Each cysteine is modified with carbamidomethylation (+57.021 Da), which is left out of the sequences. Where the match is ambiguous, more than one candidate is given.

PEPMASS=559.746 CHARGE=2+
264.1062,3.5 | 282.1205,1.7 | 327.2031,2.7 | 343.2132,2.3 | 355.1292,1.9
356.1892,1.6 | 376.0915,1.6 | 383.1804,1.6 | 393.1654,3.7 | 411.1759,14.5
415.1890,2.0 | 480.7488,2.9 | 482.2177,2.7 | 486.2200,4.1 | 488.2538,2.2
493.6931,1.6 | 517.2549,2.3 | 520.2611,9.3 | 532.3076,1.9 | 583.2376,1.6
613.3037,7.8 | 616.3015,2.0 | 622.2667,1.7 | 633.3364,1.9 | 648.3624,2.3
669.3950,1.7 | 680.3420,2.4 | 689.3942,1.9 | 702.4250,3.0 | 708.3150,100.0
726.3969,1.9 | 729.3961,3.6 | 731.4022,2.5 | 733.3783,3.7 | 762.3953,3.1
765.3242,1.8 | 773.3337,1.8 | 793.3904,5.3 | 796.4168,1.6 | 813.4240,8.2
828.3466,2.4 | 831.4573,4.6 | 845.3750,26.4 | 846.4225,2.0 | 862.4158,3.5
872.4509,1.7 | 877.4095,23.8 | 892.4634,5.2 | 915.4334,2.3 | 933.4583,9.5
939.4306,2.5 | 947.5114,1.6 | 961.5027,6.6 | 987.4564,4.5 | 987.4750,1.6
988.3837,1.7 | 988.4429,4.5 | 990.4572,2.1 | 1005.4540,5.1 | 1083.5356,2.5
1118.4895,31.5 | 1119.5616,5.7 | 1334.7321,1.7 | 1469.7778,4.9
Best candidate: SWHPECFR [35%]
Measured neutral mass: 1117.477 Da
What each peak is:
264.1062,3.5 n/a | 282.1205,1.7 n/a | 327.2031,2.7 n/a | 343.2132,2.3 n/a | 355.1292,1.9 n/a
356.1892,1.6 n/a | 376.0915,1.6 n/a | 383.1804,1.6 a3 | 393.1654,3.7 b3-H2O | 411.1759,14.5 b3
415.1890,2.0 n/a | 480.7488,2.9 n/a | 482.2177,2.7 y3 | 486.2200,4.1 n/a | 488.2538,2.2 n/a
493.6931,1.6 n/a | 517.2549,2.3 n/a | 520.2611,9.3 n/a | 532.3076,1.9 n/a | 583.2376,1.6 n/a
613.3037,7.8 n/a | 616.3015,2.0 n/a | 622.2667,1.7 n/a | 633.3364,1.9 n/a | 648.3624,2.3 n/a
669.3950,1.7 n/a | 680.3420,2.4 n/a | 689.3942,1.9 n/a | 702.4250,3.0 n/a | 708.3150,100.0 y5
726.3969,1.9 n/a | 729.3961,3.6 n/a | 731.4022,2.5 n/a | 733.3783,3.7 n/a | 762.3953,3.1 n/a
765.3242,1.8 n/a | 773.3337,1.8 n/a | 793.3904,5.3 n/a | 796.4168,1.6 n/a | 813.4240,8.2 n/a
828.3466,2.4 y6-NH3 | 831.4573,4.6 n/a | 845.3750,26.4 y6 | 846.4225,2.0 n/a | 862.4158,3.5 n/a
872.4509,1.7 n/a | 877.4095,23.8 n/a | 892.4634,5.2 n/a | 915.4334,2.3 n/a | 933.4583,9.5 n/a
939.4306,2.5 n/a | 947.5114,1.6 n/a | 961.5027,6.6 n/a | 987.4564,4.5 n/a | 987.4750,1.6 n/a
988.3837,1.7 n/a | 988.4429,4.5 n/a | 990.4572,2.1 n/a | 1005.4540,5.1 n/a | 1083.5356,2.5 n/a
1118.4895,31.5 p | 1119.5616,5.7 n/a | 1334.7321,1.7 n/a | 1469.7778,4.9 n/a

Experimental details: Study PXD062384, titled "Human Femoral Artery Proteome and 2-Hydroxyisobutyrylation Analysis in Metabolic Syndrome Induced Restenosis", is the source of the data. The sample was obtained from Homo sapiens. Protease: trypsin. The mass spectrometer used for acquisition was timsTOF Pro. Fragments with a clear isotope pattern were recalculated as singly charged ions.